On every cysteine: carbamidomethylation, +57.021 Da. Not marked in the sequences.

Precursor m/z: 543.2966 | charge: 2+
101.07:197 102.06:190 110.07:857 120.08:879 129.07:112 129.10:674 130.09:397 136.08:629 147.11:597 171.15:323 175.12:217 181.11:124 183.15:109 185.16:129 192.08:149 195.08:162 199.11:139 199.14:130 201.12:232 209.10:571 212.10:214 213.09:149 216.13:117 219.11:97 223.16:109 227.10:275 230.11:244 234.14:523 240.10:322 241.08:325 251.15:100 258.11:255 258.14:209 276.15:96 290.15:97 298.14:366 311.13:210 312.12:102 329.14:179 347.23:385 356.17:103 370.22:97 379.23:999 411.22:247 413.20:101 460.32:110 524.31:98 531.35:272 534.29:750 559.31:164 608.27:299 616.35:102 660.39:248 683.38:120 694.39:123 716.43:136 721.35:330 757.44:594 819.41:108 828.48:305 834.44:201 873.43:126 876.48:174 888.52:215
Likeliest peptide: QEAPEAILSK (confident, 99%)
PTMs: none
Share of listed intensity explained: 59%
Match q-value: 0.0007
From protein: Prolactin (PRL, P01236)
Residues: 134-143
Taxon: Homo sapiens
Cleavage: one end was not made by the enzyme
Residues whose order the peaks leave open: Q1-E2
Assigned peaks: y1 = 147.11 | y2 = 234.14 | y3 = 347.23 | y4 = 460.32 | y5 = 531.35 | y6 = 660.39 | y7 = 757.44 | y7++ = 379.23 | y8 = 828.48 | b2 = 258.11 | b3 = 329.14 | y1-H2O = 129.10 | y1-NH3 = 130.09 | y2-H2O = 216.13 | y7-H2O++ = 370.22 | b2-H2O = 240.10 | b2-NH3 = 241.08 | b3-H2O = 311.13 | b3-NH3 = 312.12 | b6-H2O = 608.27 | b7-H2O = 721.35 | b8-H2O = 834.44 | a1 = 101.07 | a2 = 230.11 | prec-H2O++ = 534.29 | internal PE-CO = 199.11 | internal LS = 201.12 | internal PE = 227.10 | internal EAP = 298.14 | internal PEAI = 411.22 | E immonium = 102.06

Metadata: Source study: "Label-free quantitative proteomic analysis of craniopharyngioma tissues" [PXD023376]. The origin of the sample is Homo sapiens. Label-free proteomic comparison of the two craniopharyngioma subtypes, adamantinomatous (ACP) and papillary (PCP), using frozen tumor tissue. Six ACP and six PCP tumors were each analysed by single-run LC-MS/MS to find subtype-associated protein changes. Sample details: material: tumor tissue; clinical group: adamantinomatous craniopharyngioma. The protein sample was treated with trypsin for digestion. Recorded with HCD fragmentation (instrument: Q Exactive Plus).